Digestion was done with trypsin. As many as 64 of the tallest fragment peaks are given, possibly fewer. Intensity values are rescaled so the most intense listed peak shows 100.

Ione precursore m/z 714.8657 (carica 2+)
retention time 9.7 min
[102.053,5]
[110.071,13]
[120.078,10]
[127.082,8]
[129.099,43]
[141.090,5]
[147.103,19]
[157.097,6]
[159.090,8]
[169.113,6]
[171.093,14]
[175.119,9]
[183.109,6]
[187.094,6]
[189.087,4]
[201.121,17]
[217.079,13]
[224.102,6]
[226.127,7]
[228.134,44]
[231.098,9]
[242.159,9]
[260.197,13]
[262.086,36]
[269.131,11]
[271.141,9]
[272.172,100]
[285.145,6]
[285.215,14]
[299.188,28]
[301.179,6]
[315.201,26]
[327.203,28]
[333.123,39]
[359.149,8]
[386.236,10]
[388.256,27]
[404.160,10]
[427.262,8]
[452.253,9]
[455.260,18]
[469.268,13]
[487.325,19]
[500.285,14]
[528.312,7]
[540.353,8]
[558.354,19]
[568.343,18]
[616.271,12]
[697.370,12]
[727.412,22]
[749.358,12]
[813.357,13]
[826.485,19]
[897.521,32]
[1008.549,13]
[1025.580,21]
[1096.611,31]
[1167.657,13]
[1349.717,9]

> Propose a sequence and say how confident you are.
M(ox)NAAQAVNINAPAK (0.99)

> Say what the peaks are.
ion	m/z
b3	333.123
b2	262.086
y9	897.521
y11	1096.611
VNI internal	327.203
y3	315.201
y7	727.412
y10	1025.580
y8	826.485
y2-NH3	201.121
y5	500.285
y12	1167.657
y10-NH3	1008.549
b4	404.160
y4	386.236
AAQ internal	271.141

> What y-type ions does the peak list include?
y3, y4, y5, y7, y8, y9, y10, y11 and y12.

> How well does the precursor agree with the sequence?
Using the theoretical m/z of 714.8668, one obtains an error of -1.6 ppm.